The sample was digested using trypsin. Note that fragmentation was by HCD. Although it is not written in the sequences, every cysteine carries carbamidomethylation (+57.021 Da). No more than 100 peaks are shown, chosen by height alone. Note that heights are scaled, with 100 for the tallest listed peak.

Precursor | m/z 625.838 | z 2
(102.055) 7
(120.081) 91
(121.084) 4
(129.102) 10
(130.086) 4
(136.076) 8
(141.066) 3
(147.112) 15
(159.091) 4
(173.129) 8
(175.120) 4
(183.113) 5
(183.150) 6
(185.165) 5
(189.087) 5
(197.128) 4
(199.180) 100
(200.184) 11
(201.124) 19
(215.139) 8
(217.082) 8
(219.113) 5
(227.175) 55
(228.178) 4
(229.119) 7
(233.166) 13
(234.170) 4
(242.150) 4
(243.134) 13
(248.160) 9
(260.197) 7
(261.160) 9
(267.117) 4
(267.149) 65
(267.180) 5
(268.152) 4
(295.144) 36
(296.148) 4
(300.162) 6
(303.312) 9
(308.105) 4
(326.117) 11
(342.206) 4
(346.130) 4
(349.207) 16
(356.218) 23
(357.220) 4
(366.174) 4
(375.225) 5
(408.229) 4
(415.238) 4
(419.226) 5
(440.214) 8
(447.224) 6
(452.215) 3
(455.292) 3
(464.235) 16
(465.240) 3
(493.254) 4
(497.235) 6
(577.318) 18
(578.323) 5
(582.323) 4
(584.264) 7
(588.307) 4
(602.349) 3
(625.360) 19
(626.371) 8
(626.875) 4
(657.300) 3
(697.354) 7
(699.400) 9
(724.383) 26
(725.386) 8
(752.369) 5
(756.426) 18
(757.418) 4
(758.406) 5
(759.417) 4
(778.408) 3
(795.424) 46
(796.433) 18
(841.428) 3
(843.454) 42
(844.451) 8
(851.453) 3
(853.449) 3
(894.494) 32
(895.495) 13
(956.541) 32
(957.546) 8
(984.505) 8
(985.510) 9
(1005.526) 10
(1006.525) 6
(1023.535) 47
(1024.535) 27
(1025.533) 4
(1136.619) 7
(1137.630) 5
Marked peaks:
147.112 y1
260.197 y2
375.225 y3
602.349 y5
699.400 y6
756.426 y7
843.454 y8
956.541 y9
295.144 b2
408.229 b3
129.102 y1-H2O
130.086 y1-NH3
267.149 a2
440.214 internal PNLD
120.081 F immonium
121.084 F immonium isotope
268.152 a2 isotope
296.148 b2 isotope
844.451 y8 isotope
957.546 y9 isotope
Interpretation: FFLSGPNLDIK
Est. probability: 0.90
Theoretical neutral mass: 1249.6707 Da; Intensity explained: 31%; Bond coverage: 8 of 10; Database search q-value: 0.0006; Stretches of unproven order: N7-L8